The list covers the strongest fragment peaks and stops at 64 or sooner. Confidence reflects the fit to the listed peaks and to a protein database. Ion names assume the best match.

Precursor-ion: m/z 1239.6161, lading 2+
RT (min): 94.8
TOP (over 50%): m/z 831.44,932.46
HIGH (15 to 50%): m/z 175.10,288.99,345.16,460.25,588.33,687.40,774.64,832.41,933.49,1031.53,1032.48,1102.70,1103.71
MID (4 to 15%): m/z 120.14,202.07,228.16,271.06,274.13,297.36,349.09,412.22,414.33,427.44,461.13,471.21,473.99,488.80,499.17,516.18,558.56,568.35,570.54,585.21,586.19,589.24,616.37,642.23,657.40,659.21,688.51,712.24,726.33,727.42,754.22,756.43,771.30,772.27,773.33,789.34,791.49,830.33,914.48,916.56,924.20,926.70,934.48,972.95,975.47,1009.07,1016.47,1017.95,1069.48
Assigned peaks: y1 (175.10) | y2 (274.13) | y3 (345.16) | y4 (460.25) | y5 (588.33) | y6 (687.40) | y8 (831.44) | y9 (932.46) | y10 (1031.53) | y11 (1102.70) | b2 (228.16) | b5 (516.18) | b7 (789.34) | y7-H2O (756.43) | y9-H2O (914.48) | b5-NH3 (499.17) | b6-H2O (585.21) | b7-H2O (771.30) | b10-H2O (1016.47) | y4 isotope (461.13) | y5 isotope (589.24) | y6 isotope (688.51) | y8 isotope (832.41) | y9 isotope (933.49) | y10 isotope (1032.48)
Matches:
#1 INSSNSWGTSITQAVTGSVQDAVR: confident, 99%
Theoretical neutral mass: 2477.2146 Da | Error: +1.2 ppm | Bond coverage: 13 of 23 | Measured neutral mass: 2477.218 Da

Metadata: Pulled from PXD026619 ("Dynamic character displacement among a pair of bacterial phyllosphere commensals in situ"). Species in the dataset: Rhizobium sp. Leaf68 and Sphingomonas sp. Leaf257. Cell pellets lysed in urea with sonication, reduced, alkylated, trypsin digested, C18 desalted; analysed by nanoUPLC on Orbitrap Fusion Tribrid, 3% ACN/0.1% FA resolubilization. Digestion: trypsin. The peptide ions were fragmented by HCD; the mass spectrometer was Orbitrap Fusion. MS2 resolution: low (0.5 m/z tolerance).